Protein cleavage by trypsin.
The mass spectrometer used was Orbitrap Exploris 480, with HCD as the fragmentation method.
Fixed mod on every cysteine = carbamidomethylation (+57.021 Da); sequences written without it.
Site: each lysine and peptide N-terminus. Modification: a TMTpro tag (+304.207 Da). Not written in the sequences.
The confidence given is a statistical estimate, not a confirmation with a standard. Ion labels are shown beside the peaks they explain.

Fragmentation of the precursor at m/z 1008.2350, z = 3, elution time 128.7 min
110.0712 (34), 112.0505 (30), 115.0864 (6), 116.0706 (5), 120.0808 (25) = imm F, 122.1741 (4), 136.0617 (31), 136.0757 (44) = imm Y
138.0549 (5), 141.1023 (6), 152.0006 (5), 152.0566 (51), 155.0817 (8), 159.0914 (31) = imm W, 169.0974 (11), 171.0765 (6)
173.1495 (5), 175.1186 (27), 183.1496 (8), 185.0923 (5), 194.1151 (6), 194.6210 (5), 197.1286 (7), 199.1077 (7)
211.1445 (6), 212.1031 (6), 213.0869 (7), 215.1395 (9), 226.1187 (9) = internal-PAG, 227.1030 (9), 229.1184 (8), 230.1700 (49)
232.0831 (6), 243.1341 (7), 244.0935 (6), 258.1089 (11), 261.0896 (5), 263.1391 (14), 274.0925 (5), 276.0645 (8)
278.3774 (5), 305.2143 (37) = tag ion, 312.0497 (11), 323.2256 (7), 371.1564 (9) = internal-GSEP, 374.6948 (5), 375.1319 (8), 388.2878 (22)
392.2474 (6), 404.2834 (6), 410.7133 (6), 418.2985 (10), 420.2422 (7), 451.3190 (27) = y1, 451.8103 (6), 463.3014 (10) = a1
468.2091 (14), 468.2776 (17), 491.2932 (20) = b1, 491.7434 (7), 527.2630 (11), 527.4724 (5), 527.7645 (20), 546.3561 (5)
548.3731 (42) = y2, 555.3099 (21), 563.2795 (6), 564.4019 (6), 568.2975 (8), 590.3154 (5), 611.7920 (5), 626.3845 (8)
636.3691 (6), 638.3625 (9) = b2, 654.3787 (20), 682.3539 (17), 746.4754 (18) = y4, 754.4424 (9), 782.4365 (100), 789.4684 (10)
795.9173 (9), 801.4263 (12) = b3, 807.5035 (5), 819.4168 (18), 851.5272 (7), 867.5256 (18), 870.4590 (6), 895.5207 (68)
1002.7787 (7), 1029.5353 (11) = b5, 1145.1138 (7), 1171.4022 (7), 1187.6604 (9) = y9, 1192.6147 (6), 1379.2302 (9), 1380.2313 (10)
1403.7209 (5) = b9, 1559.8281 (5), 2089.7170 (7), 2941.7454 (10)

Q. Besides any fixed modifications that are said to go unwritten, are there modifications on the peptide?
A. No, none.

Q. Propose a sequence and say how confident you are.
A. WFYIDFGGLKPAGSEPTPK, probability 99%